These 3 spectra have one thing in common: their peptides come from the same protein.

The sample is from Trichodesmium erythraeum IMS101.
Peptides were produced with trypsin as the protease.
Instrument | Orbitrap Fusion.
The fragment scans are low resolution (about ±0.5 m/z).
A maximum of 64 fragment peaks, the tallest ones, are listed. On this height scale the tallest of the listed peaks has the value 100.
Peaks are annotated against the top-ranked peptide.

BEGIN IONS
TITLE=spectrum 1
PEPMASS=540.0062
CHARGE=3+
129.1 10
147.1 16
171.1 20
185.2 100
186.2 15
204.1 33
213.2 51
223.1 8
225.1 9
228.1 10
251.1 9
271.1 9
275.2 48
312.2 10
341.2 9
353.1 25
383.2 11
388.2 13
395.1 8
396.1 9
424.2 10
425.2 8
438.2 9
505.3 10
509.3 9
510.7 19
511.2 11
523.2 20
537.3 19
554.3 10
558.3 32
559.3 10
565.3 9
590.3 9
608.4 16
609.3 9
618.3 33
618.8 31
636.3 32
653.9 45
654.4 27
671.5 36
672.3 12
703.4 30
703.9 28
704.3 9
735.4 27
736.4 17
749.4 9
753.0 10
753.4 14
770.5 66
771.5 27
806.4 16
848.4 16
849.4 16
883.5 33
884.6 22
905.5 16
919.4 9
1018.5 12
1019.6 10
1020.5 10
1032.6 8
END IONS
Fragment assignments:
185.2	a2
770.5	y8
213.2	b2
275.2	y3
653.9	y14++
671.5	y7
204.1	y2
883.5	y9
618.3	y13++
558.3	y6
703.4	y15++
735.4	b8
771.5	y8 13C
884.6	y9 13C
510.7	y10++
848.4	b9
147.1	y1
388.2	y4
672.3	y7 13C
383.2	b4
129.1	y1-H2O
554.3	y11++
312.2	b3
753.0	y16++
590.3	y12++
First choice: IVVAGASHIVLGLLAGK, almost certain, 99%

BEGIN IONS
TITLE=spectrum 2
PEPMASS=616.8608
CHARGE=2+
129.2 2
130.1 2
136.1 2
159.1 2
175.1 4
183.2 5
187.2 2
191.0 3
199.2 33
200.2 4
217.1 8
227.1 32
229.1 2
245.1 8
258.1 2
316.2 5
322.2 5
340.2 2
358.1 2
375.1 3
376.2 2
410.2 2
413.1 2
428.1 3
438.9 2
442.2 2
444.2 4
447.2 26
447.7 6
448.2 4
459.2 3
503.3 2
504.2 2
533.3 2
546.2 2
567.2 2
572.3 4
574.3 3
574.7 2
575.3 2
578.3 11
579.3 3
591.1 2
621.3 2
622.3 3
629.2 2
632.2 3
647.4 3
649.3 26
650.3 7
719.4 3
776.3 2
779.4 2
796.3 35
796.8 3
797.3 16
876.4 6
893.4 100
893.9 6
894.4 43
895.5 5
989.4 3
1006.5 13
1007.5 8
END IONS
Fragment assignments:
893.4	y7
796.3	y6
199.2	a2
227.1	b2
649.3	y5
447.2	y7++
1006.5	y8
578.3	y4
1007.5	y8 13C
650.3	y5 13C
876.4	y7-NH3
175.1	y1
579.3	y4 13C
989.4	y8-NH3
779.4	y6-NH3
340.2	b3
First choice: LLLPFAQQFR, almost certain, 99%

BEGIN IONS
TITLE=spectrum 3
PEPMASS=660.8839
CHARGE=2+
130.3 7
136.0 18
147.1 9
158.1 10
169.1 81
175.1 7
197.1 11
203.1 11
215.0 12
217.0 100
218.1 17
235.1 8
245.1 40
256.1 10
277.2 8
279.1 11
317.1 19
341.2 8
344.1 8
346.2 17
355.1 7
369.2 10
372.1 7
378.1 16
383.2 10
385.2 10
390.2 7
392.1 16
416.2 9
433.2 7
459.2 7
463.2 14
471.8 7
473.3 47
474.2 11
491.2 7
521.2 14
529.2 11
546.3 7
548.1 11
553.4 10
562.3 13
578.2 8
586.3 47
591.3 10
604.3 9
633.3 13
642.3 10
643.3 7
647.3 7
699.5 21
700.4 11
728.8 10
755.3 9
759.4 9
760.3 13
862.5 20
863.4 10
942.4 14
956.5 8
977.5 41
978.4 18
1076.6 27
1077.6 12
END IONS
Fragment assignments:
217.0	a2
586.3	y6
473.3	y5
977.5	y9
245.1	b2
1076.6	y10
699.5	y7
862.5	y8
317.1	y3
136.0	imm. Y
978.4	y9 13C
218.1	y2
1077.6	y10 13C
474.2	y5 13C
700.4	y7 13C
863.4	y8 13C
147.1	y1
416.2	y4
604.3	b5-H2O or y11++
344.1	b3
459.2	b4
First choice: LMVDYLIGVVAK, almost certain, 99%

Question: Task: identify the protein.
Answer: Beta-ketoacyl synthase (Tery_3821, Q10Y09).